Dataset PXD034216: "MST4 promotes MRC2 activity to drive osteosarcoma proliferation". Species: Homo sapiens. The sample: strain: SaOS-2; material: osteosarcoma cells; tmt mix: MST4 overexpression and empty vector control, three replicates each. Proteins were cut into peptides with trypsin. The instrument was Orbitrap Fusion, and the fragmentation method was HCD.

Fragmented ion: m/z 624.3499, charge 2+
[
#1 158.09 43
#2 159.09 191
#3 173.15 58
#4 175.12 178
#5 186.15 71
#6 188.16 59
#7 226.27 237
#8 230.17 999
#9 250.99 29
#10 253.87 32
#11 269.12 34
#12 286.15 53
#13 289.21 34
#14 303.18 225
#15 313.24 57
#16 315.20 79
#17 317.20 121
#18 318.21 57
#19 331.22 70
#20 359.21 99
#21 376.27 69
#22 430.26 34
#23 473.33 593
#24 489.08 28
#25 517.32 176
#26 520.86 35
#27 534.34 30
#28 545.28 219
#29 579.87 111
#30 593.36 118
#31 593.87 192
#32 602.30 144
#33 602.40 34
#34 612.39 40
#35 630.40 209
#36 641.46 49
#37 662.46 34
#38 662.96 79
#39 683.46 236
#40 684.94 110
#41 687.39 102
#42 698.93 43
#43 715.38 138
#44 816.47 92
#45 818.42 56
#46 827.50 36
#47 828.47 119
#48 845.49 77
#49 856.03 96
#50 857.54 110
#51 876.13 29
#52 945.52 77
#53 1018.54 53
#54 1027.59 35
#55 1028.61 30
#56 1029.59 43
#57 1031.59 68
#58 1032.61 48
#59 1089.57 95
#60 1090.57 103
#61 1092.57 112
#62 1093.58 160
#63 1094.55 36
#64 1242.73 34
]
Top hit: (tmt)-SLSLWEQR - 99%
Mods: a TMT 6/10/11-plex tag on the N-terminus
Monoisotopic mass: 1246.6873 Da
Taxon: Homo sapiens
Neutral mass: 1246.685 Da
Residues the ladder does not order: none
Peak labels: y1 175.12; y2 303.18; y6 818.42; b1 317.20; b3 517.32; b4 630.40; b5 816.47; b6 945.52; y1-17 158.09; y2-17 286.15; b4-18 612.39; a1 289.21; a4 602.40; Imm-W 159.09; intact tag 230.17